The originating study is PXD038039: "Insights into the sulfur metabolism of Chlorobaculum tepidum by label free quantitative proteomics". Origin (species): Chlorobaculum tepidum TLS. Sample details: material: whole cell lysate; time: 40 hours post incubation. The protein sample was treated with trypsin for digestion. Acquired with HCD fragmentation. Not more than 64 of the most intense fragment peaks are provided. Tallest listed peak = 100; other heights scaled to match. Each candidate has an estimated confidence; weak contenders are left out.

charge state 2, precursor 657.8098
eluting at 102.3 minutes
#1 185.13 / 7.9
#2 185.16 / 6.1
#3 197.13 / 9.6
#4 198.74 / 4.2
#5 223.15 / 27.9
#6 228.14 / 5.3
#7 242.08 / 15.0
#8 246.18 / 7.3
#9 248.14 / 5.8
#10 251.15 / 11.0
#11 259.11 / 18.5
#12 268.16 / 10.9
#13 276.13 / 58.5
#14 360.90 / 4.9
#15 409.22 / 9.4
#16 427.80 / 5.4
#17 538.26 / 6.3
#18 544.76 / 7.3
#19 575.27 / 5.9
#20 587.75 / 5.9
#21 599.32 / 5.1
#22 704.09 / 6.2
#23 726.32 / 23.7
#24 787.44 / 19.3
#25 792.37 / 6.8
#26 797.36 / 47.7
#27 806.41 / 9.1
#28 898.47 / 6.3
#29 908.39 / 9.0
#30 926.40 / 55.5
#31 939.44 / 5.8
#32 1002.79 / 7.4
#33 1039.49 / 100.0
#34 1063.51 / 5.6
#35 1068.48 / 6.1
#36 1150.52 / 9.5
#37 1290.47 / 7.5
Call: FQIEAGMEYAR
Match probability: 0.99
Close rivals: n/a
Modified residues: none
Chemical formula: C58H87N15O18S
Monoisotopic mass: 1313.6074 Da
Precursor error: -1.8 ppm
Intensity explained: 62%
Bonds covered: 6 of 10
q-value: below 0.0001
Protein's organism: Chlorobaculum tepidum
Order not fixed by the main ion series: F1-Q2, G6-M7, Y9-R11
Assigned peaks: y3 409.22, y4 538.26, y6 726.32, y7 797.36, y8 926.40, y9 1039.49, b2 276.13, y8-H2O 908.39, y10-NH3 1150.52, y10-H2O 2+ 575.27, b2-NH3 259.11, a2 248.14
Apparently also in the isolation window: HIM(ox)EPPAFEVK, 2+, precursor 657.33. Ions: y2 246.18, b2 251.15, y7 787.44, b7 792.37, b8 939.44, y9 1063.51, b9 1068.48